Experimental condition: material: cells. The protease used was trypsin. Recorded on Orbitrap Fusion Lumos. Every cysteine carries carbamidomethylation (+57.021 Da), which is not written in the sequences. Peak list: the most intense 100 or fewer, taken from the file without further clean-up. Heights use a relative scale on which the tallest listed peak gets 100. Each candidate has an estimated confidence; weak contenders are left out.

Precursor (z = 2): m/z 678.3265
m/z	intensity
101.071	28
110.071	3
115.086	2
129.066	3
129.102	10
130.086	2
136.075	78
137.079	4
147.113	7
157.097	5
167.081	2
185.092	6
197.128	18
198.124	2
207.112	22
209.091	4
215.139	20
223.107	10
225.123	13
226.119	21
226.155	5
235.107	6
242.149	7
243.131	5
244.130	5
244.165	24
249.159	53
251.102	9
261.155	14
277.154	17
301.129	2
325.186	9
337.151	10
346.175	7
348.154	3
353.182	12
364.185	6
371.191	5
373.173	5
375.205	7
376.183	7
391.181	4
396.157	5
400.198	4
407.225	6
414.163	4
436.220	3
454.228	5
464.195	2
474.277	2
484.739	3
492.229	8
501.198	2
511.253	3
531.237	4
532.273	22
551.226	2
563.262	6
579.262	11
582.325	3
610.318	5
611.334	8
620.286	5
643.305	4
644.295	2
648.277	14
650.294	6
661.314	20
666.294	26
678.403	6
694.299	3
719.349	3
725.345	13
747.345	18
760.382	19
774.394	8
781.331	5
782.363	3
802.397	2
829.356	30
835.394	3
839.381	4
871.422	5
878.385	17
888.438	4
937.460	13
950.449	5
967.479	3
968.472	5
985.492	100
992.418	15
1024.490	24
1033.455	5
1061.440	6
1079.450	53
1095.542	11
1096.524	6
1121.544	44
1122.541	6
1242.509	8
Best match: YAPSYYHVMPK
Estimated confidence: very high
PTMs: none
Molecular formula: C65H90N14O16S
Calculated mass: 1354.6380 Da
Bonds covered: 9 of 10
Neutral mass: 1354.638 Da
Order not shown by the fragments: Y1-A2
Fragment annotation: y1 147.11, y2 244.17, y3 375.21, y4 474.28, y5 611.33, y6 774.39, y7 937.46, y8 1024.49, y9 1121.54, b2 235.11, y1-H2O 129.10, y1-NH3 130.09, y2-H2O 226.16, a2 207.11, internal PSY 348.15, internal SYY-H2O 396.16, internal YHV 400.20, internal SYY 414.16, internal YYH 464.20, internal YHVM 531.24, internal SYYH 551.23, internal YYHV 563.26, internal PSYYH 648.28, internal PSYYHV 747.35, imm H 110.07, imm Y 136.08, imm Y iso1 137.08, y9 iso1 1122.54